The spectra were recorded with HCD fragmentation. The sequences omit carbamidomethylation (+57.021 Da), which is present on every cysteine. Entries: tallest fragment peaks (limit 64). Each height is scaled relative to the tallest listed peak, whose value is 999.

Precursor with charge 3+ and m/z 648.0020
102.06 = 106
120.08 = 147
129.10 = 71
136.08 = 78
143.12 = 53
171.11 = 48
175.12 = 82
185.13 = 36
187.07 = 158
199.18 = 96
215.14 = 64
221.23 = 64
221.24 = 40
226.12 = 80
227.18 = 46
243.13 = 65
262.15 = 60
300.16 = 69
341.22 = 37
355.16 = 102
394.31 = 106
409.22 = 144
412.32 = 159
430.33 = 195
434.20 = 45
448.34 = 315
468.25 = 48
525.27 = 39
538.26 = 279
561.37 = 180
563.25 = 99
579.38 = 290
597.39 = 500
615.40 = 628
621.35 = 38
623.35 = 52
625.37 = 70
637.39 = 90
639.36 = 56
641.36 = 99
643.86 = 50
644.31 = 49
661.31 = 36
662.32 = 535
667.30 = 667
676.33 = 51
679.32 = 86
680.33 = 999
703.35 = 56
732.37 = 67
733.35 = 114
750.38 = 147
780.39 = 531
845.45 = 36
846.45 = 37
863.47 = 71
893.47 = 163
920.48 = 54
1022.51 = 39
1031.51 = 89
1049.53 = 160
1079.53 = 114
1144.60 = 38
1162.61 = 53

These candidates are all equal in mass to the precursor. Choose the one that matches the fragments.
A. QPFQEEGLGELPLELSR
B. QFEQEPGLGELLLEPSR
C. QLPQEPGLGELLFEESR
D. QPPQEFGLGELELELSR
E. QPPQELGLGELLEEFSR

(E)
Matched b and y ions per candidate: 3 for A, 2 for B, 12 for C, 3 for D and 15 for E.

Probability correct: 0.99
Matched peaks: 102.06 = imm E, 120.08 = imm F, 175.12 = y1, 226.12 = b2, 262.15 = y2, 300.16 = int(ELG), 341.22 = int(LGLG), 355.16 = int(PQE), 409.22 = y3, 434.20 = b4-NH3, 468.25 = int(PQEL), 525.27 = int(PQELG), 538.26 = y4, 563.25 = b5-NH3, 667.30 = y5, 676.33 = b6-NH3, 732.37 = b7-H2O, 733.35 = b7-NH3, 750.38 = b7, 780.39 = y6, 845.45 = b8-H2O, 863.47 = b8, 893.47 = y7, 920.48 = b9, 1022.51 = y8, 1031.51 = b10-H2O, 1049.53 = b10, 1079.53 = y9, 1144.60 = b11-H2O, 1162.61 = b11